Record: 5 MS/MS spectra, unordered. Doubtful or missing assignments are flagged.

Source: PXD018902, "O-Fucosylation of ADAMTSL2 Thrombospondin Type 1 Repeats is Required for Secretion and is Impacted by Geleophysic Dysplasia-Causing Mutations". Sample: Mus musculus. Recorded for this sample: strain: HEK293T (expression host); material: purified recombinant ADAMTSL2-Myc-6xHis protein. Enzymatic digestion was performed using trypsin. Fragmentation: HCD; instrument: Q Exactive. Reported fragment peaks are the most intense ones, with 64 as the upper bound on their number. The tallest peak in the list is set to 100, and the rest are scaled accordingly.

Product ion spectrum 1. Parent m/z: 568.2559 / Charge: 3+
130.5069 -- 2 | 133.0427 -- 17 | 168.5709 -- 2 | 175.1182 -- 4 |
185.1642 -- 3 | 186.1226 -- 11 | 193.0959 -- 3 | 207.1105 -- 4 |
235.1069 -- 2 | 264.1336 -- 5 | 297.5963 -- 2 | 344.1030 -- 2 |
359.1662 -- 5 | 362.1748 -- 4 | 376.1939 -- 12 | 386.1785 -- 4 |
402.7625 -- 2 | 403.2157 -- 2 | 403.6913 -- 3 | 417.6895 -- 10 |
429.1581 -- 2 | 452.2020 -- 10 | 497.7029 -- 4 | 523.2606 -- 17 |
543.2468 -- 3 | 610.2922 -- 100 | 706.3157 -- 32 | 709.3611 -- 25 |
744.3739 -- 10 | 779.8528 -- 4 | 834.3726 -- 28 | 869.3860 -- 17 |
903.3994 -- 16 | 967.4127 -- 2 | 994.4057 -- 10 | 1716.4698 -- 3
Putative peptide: [+57.0215]-SFREEQC[+57.0215]VSFNSR
P(correct): 0.50
Alternatives: SFRE[+57.0215]EQC[+57.0215]VSFNSR (confidence 0.10); SFREE[+57.0215]QC[+57.0215]VSFNSR (confidence 0.10)
The doubt is over which residue is modified.
Annotated peaks under the best match: 175.1182 -> y(1) | 376.1939 -> y(3) | 523.2606 -> y(4) | 610.2922 -> y(5) | 709.3611 -> y(6) | 869.3860 -> y(7) | 779.8528 -> y(12)^2+ | 706.3157 -> b(5) | 834.3726 -> b(6) | 417.6895 -> b(6)^2+ | 994.4057 -> b(7) | 497.7029 -> b(7)^2+ | 359.1662 -> y(3)-17 | 264.1336 -> a(2) | 207.1105 -> int(SF-28) | 235.1069 -> int(SF) | 543.2468 -> int(REEQ) | 133.0427 -> Imm-C(cam)

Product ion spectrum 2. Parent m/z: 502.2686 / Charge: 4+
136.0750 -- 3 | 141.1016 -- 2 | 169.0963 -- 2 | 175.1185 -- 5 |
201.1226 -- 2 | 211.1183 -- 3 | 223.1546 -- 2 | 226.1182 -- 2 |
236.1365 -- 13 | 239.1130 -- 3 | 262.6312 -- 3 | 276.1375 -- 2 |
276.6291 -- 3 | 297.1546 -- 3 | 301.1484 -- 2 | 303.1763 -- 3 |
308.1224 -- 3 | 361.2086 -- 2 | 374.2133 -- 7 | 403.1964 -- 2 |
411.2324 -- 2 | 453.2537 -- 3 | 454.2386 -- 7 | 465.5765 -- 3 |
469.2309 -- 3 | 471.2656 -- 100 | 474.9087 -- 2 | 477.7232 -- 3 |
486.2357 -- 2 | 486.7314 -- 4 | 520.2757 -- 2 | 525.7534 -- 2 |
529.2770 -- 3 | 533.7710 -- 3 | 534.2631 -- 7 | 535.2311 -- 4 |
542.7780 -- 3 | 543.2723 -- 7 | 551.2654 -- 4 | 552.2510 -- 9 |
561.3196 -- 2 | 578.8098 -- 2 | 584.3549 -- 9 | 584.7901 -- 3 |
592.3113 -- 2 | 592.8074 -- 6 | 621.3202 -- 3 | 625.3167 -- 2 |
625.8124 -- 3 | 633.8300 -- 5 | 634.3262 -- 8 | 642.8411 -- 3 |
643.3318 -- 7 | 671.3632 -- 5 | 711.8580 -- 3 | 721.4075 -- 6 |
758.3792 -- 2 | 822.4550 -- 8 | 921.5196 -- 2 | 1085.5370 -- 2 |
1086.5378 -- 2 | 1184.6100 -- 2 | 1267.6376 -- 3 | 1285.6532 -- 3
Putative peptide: KGN[+0.9840]NHLGYSLVTHIPAGAR
P(correct): 0.85
Alternatives: KGNN[+0.9840]HLGYSLVTHIPAGAR (confidence 0.10)
The doubt is over which residue is modified.
Mods: deamidation on N3
Taxon: Mus musculus
Residues the ladder does not order: K1-N3, N4-H5, G7-Y8, G17-A18
Annotated peaks under the best match: 175.1185 -> y(1) | 303.1763 -> y(3) | 374.2133 -> y(4) | 471.2656 -> y(5) | 236.1365 -> y(5)^2+ | 584.3549 -> y(6) | 721.4075 -> y(7) | 361.2086 -> y(7)^2+ | 822.4550 -> y(8) | 921.5196 -> y(9) | 561.3196 -> y(11)^2+ | 671.3632 -> y(13)^2+ | 301.1484 -> b(3) | 552.2510 -> b(5) | 276.6291 -> b(5)^2+ | 486.7314 -> b(9)^2+ | 1085.5370 -> b(10) | 543.2723 -> b(10)^2+ | 1184.6100 -> b(11) | 592.8074 -> b(11)^2+ | 1285.6532 -> b(12) | 643.3318 -> b(12)^2+ | 711.8580 -> b(13)^2+ | 474.9087 -> b(13)^3+ | 454.2386 -> y(5)-17 | 169.0963 -> b(2)-17 | 535.2311 -> b(5)-17 | 477.7232 -> b(9)-18^2+ | 534.2631 -> b(10)-18^2+ | 1267.6376 -> b(12)-18 | 634.3262 -> b(12)-18^2+ | 201.1226 -> int(SL) | 211.1183 -> int(TH-28) | 226.1182 -> int(PAG) | 239.1130 -> int(TH) | 297.1546 -> int(PAGA) | 308.1224 -> int(GYS) | 136.0750 -> Imm-Y | 1086.5378 -> b(10) isotope

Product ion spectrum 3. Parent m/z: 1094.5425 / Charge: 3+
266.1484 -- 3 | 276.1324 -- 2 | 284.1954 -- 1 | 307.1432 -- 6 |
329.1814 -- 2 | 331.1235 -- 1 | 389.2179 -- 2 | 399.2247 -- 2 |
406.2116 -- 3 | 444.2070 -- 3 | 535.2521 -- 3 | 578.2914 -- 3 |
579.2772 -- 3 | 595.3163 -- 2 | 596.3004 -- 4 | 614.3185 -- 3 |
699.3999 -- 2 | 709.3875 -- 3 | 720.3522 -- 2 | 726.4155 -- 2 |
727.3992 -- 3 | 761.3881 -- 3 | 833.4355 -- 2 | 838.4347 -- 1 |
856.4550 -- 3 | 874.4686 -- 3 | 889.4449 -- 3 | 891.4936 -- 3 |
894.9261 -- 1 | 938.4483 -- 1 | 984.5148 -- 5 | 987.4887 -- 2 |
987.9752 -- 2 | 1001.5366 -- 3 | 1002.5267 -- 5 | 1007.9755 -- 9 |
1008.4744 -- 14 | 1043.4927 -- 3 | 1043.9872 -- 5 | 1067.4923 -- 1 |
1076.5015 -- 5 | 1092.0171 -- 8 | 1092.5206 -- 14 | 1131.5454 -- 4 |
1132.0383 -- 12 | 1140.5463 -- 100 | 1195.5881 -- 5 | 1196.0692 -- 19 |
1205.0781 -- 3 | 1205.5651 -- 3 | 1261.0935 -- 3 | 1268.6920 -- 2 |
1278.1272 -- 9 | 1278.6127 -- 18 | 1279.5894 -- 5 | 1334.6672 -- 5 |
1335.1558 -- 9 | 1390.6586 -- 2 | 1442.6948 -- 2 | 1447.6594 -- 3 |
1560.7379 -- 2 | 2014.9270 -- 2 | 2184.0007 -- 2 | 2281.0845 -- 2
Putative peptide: LGLN[+0.9840]SQLFQPPAPEVELGPSRGQESNEVC[+57.0215]K
P(correct): 0.70
Alternatives: LGLNSQ[+0.9840]LFQPPAPEVELGPSRGQESNEVC[+57.0215]K (confidence 0.20)
The doubt is over which residue is modified.
Taxon: Mus musculus
Annotated peaks under the best match: 307.1432 -> y(2) | 406.2116 -> y(3) | 535.2521 -> y(4) | 1390.6586 -> y(12) | 1447.6594 -> y(13) | 1560.7379 -> y(14) | 894.9261 -> y(16)^2+ | 2014.9270 -> y(18) | 1007.9755 -> y(18)^2+ | 1043.4927 -> y(19)^2+ | 1092.0171 -> y(20)^2+ | 1140.5463 -> y(21)^2+ | 1278.1272 -> y(23)^2+ | 1334.6672 -> y(24)^2+ | 284.1954 -> b(3) | 399.2247 -> b(4) | 614.3185 -> b(6) | 727.3992 -> b(7) | 874.4686 -> b(8) | 1002.5267 -> b(9) | 1131.5454 -> y(21)-18^2+ | 1132.0383 -> y(21)-17^2+ | 1195.5881 -> y(22)-18^2+ | 1196.0692 -> y(22)-17^2+ | 596.3004 -> b(6)-18 | 709.3875 -> b(7)-18 | 856.4550 -> b(8)-18 | 984.5148 -> b(9)-18 | 699.3999 -> a(7) | 266.1484 -> int(PPA) | 276.1324 -> int(FQ) | 329.1814 -> int(SQL) | 331.1235 -> int(N[+0.9840]SQ) | 389.2179 -> int(QLF) | 444.2070 -> int(LN[+0.9840]SQ) | 1008.4744 -> y(18)^2+ isotope | 1043.9872 -> y(19)^2+ isotope | 1092.5206 -> y(20)^2+ isotope

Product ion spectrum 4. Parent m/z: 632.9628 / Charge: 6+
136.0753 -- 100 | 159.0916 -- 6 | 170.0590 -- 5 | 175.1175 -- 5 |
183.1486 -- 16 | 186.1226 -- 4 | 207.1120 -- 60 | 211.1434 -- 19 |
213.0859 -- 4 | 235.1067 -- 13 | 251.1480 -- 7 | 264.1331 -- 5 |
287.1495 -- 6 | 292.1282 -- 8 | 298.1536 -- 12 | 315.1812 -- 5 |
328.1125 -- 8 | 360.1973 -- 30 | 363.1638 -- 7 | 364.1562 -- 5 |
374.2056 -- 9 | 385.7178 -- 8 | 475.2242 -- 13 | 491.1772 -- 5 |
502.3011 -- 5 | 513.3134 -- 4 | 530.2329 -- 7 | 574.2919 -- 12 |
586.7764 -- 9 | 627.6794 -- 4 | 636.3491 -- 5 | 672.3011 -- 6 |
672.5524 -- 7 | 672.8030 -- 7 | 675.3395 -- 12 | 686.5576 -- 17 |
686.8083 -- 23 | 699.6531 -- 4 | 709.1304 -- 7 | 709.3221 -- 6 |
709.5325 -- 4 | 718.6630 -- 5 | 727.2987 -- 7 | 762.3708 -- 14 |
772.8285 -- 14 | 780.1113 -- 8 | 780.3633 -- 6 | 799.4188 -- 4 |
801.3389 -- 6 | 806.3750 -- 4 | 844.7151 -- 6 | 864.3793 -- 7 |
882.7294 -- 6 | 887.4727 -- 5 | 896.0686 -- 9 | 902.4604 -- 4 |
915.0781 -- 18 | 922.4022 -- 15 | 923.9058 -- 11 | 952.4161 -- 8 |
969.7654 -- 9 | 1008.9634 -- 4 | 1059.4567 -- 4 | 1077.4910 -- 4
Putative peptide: unidentified

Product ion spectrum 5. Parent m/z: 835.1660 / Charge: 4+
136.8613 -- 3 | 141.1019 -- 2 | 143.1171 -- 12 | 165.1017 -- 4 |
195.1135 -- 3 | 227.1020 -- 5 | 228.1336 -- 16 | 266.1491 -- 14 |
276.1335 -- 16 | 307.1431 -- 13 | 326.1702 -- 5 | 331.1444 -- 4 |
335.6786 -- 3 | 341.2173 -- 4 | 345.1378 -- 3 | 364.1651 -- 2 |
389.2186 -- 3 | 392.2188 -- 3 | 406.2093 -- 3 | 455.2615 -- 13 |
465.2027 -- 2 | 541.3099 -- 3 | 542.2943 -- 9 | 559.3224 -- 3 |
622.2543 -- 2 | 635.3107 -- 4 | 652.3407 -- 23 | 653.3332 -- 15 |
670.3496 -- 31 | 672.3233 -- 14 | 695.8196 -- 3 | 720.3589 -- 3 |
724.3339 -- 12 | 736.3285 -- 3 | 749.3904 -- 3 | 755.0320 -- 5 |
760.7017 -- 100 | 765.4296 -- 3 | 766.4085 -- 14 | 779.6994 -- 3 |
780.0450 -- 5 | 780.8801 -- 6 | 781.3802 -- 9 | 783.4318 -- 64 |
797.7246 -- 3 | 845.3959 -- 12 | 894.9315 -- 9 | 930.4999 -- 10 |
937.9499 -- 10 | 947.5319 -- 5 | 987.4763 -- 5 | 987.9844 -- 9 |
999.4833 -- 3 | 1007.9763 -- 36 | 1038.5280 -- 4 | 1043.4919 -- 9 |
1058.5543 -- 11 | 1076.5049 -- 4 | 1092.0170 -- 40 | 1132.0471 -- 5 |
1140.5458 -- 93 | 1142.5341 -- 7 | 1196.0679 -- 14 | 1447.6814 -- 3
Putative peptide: [+57.0215]-LGLNSQLFQPPAPEVELGPSRGQESNEVC[+57.0215]K
P(correct): 0.75
Annotated peaks: 307.1431 -> y(2) | 406.2093 -> y(3) | 736.3285 -> y(6) | 695.8196 -> y(12)^2+ | 724.3339 -> y(13)^2+ | 780.8801 -> y(14)^2+ | 845.3959 -> y(15)^2+ | 894.9315 -> y(16)^2+ | 1007.9763 -> y(18)^2+ | 672.3233 -> y(18)^3+ | 1043.4919 -> y(19)^2+ | 1092.0170 -> y(20)^2+ | 1140.5458 -> y(21)^2+ | 760.7017 -> y(21)^3+ | 228.1336 -> b(2) | 341.2173 -> b(3) | 455.2615 -> b(4) | 542.2943 -> b(5) | 670.3496 -> b(6) | 783.4318 -> b(7) | 930.4999 -> b(8) | 1058.5543 -> b(9) | 1132.0471 -> y(21)-17^2+ | 1196.0679 -> y(22)-17^2+ | 652.3407 -> b(6)-18 | 653.3332 -> b(6)-17 | 765.4296 -> b(7)-18 | 766.4085 -> b(7)-17 | 143.1171 -> a(1) | 195.1135 -> int(PP) | 227.1020 -> int(PE) | 266.1491 -> int(PPA) | 276.1335 -> int(FQ) | 326.1702 -> int(PEV) | 345.1378 -> int(QES) | 389.2186 -> int(QLF) | 781.3802 -> y(14)^2+ isotope